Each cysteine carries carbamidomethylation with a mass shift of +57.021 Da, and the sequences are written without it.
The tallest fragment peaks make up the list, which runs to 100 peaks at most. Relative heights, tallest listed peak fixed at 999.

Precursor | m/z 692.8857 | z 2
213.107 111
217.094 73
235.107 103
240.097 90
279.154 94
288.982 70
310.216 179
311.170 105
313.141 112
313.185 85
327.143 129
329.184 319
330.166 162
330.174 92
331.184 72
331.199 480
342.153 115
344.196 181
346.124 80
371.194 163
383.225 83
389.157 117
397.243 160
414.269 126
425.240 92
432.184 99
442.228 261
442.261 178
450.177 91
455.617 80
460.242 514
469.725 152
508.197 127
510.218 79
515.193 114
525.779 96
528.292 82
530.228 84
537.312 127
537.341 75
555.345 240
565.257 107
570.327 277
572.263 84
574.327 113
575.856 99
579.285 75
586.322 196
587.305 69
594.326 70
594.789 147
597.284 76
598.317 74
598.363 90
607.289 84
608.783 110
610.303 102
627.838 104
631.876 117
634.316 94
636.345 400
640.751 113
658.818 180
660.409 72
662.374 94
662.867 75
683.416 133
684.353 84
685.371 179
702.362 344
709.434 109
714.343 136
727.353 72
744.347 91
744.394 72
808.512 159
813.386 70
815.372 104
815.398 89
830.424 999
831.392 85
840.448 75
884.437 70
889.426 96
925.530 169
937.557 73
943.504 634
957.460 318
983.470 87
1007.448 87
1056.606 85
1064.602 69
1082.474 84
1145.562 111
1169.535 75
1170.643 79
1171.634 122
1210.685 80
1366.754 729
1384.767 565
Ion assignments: 830.424 = y7+, 943.504 = y8+, 1384.767 = precursor+, 460.242 = y4+, 331.199 = y3+, 636.345 = y11++, 702.362 = y6+, 329.184 = b3+, 442.228 = y4-H2O+, 555.345 = b5+, 442.261 = b4+, 925.530 = b8+, 371.194 = int(LQE), 683.416 = b6+, 414.269 = a4+, 311.170 = b3-H2O+, 627.838 = y11-NH3++, 425.240 = b4-NH3+, 313.185 = y3-H2O+, 1056.606 = y9+, 684.353 = y6-H2O+, 1170.643 = y10+, 537.341 = b5-H2O+, 813.386 = y7-NH3+
Candidate sequences: {"ITNLLQELEPSK": "99%"}
Theoretical neutral mass: 1383.7609 Da
Precursor error: -3.0 ppm
Share of listed intensity explained: 42%
Backbone bonds with an ion: 8 of 11
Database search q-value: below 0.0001
Source protein: Killer toxin-resistance protein 5 (KRE5, P22023)
Organism: Saccharomyces cerevisiae
Order not fixed by the main ion series: E7-L8, P10-K12

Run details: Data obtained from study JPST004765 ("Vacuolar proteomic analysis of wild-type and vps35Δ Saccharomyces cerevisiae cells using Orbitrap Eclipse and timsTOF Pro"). The sample under study is from Saccharomyces cerevisiae. Conditions of this sample: strain: BY4741; material: isolated vacuoles; genotype: wild type; time: stationary phase. Protease for the digest: trypsin.